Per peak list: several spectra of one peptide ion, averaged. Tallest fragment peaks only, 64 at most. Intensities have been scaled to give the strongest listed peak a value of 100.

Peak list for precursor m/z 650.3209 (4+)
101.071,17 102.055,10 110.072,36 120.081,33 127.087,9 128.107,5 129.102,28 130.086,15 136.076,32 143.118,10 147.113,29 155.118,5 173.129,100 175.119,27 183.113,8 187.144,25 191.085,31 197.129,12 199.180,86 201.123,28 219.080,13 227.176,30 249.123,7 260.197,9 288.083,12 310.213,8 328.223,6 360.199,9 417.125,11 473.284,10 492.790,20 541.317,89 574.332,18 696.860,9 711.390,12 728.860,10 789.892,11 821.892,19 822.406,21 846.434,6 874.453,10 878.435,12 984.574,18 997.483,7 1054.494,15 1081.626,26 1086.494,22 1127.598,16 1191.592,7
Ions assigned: imm Q (101.071) | imm E (102.055) | imm H (110.072) | imm Y (136.076) | y1 (175.119) | a2 (199.180) | b2 (227.176) | DGD internal (288.083) | b3-H2O (310.213) | b3 (328.223) | y3 (360.199) | DGDE internal (417.125) | y4 (473.284) | y5 (574.332) | y12-CH4SO^2+ (696.860) | y6 (711.390) | y12^2+ (728.860) | y14-CH4SO^2+ (789.892) | y14^2+ (821.892) | y14^2+ iso1 (822.406) | y15-CH4SO^2+ (846.434) | y7 (874.453) | y15^2+ (878.435) | b19-H2O^2+ (1054.494) | y19^2+ (1086.494) | y10-CH4SO (1127.598) | y10 (1191.592)
Top candidate: IITVDGDEIGEHQGLM[Oxidation]YHTLGQR
Chance of being right: 0.99
Residues the ladder does not order: D5-E8, G10-E11, H12-Q13, G14-M16, G21-Q22

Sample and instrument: Material from Escherichia coli was analysed. The spectra were recorded with HCD fragmentation.